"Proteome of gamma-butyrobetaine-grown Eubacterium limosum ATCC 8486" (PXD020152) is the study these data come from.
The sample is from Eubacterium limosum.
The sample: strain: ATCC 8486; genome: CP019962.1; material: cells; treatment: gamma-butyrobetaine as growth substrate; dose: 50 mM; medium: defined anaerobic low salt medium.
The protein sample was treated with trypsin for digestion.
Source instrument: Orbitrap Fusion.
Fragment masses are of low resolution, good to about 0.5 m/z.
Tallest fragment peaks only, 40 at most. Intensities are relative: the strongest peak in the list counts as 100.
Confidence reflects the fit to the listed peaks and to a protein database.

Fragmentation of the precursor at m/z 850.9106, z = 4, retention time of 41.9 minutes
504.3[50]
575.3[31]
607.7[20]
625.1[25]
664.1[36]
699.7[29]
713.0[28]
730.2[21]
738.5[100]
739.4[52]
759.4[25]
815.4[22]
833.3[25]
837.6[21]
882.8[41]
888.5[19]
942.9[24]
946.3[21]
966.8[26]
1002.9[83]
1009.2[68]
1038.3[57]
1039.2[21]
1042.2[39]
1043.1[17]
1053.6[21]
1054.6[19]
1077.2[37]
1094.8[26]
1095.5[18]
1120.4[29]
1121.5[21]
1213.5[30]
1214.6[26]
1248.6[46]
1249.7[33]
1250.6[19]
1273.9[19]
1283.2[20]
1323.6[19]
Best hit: DYVASVENELKPMLEDGIAIC[Carbamidomethyl]DTVYAEVEK
Reliability: fairly confident, 90%
PTMs: carbamidomethylation on C21
Precursor error: +0.9 ppm
Matched intensity: 58%
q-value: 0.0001
Neutral mass: 3399.613 Da
Order not fixed by the main ion series: D1-L10, P12-G17, D22-T23, E27-K30
Interpreted peaks:
504.3[50] (y4+)
575.3[31] (y5+)
607.7[20] (?)
625.1[25] (b11++)
664.1[36] (y11++)
699.7[29] (?)
713.0[28] (?)
730.2[21] (?)
738.5[100] (y6+)
739.4[52] (y6+ 13C)
759.4[25] (?)
815.4[22] (?)
833.3[25] (?)
837.6[21] (y7+)
882.8[41] (?)
888.5[19] (?)
942.9[24] (?)
946.3[21] (b17++)
966.8[26] (?)
1002.9[83] (b18++)
1009.2[68] (?)
1038.3[57] (b19++)
1039.2[21] (?)
1042.2[39] (?)
1043.1[17] (?)
1053.6[21] (y9+)
1054.6[19] (?)
1077.2[37] (y19++)
1094.8[26] (b20++)
1095.5[18] (?)
1120.4[29] (b10+)
1121.5[21] (b10+ 13C)
1213.5[30] (y10+)
1214.6[26] (y10+ 13C)
1248.6[46] (b11+)
1249.7[33] (b11+ 13C)
1250.6[19] (?)
1273.9[19] (?)
1283.2[20] (?)
1323.6[19] (?)